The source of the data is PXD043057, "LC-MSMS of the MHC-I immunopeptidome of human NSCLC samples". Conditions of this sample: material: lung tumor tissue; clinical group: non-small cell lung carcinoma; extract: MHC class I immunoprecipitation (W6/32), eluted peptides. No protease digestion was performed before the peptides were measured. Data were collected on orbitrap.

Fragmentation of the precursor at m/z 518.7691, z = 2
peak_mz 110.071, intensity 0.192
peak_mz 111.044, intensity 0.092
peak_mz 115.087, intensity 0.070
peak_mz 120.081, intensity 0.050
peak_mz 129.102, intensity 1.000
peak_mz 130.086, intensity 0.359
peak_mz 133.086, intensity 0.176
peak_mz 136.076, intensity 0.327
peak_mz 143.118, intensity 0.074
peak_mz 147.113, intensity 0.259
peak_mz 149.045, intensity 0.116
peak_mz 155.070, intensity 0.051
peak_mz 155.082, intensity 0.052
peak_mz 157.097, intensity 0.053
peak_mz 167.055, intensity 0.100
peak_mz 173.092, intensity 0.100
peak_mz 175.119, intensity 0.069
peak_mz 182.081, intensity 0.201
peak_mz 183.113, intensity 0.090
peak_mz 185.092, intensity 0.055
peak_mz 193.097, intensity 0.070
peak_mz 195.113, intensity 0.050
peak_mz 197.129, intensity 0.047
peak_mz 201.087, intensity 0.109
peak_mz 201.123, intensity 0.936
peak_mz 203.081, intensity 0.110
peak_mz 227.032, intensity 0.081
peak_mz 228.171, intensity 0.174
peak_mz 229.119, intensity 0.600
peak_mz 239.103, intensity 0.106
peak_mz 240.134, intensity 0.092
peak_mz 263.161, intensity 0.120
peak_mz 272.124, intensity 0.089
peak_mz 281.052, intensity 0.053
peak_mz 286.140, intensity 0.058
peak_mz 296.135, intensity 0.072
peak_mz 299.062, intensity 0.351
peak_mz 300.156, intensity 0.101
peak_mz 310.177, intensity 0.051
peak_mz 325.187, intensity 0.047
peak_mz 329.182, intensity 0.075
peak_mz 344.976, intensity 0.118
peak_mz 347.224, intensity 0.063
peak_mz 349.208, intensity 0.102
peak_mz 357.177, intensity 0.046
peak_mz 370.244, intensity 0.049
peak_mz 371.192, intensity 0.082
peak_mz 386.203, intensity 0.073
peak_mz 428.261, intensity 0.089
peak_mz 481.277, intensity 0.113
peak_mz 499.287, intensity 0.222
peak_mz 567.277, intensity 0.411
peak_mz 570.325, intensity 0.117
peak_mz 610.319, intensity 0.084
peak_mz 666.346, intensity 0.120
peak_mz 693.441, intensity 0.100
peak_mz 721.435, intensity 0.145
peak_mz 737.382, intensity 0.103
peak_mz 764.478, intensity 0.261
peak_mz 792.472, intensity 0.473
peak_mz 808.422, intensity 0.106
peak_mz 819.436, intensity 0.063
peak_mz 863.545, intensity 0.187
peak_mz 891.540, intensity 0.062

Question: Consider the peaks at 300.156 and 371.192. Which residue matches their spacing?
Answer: The gap equals 71.036 and corresponds to alanine (A), which has a residue mass of 71.037.

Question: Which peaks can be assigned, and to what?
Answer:
y1 +Y 182.081
y2 +G 239.103
y5 +KEA 567.277
y6 +V 666.346
y7 +A 737.382
y8 +A 808.422
b2 +VE 229.119
b3 +A 300.156
b4 +A 371.192
a2 201.123
internal EAA 272.124
internal KEA 329.182
internal AAVK 370.244
internal KEAG 386.203
Imm-Y 136.076

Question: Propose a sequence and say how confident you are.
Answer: VEAAVKEAGY 99%
Looks chimeric with: ATVRPPVAVK, charge 2, m/z 519.33; its peaks: y1 147.113, b2 173.092, b4 428.261, b7 721.435, b8 792.472, b9 891.540